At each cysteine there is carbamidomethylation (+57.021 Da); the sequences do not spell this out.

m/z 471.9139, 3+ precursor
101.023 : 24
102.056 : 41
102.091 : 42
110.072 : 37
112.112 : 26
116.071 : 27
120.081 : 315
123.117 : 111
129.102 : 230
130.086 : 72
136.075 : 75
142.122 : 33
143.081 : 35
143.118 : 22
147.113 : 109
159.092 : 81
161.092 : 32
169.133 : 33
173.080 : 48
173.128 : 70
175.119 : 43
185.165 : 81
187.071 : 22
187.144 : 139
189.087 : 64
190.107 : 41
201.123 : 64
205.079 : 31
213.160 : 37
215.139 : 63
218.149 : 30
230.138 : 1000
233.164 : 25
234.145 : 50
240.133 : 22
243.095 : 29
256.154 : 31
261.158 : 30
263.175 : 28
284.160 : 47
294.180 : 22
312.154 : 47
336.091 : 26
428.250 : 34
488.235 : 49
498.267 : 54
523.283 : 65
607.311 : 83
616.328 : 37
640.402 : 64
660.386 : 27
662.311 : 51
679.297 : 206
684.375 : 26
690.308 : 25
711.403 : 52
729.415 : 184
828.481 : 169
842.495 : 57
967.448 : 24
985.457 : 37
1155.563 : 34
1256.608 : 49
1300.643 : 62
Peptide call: LTLTPDVIAAFSK and a calcium ion in place of two protons (+37.947 Da), position not fixed by the fragments (0.90)
Measured neutral mass: 1412.720 Da
Labelled peaks: imm F (120.08) | y1-H2O (129.10) | y1-NH3 (130.09) | y1 (147.11) | a2 (187.14) | b2 (215.14) | y2 (234.15) | y5 (523.28) | b6 (679.30) | y9-H2O (967.45) | y9 (985.46) | y12 (1300.64)

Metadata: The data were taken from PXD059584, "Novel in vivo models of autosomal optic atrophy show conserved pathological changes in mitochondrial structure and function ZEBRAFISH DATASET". Sample from Danio rerio. Sample details: material: larval heads. Digestion of the proteins employed trypsin. Source instrument: Q Exactive. Multiply charged fragments may be listed at their singly charged m/z, since the data were charge-deconvoluted.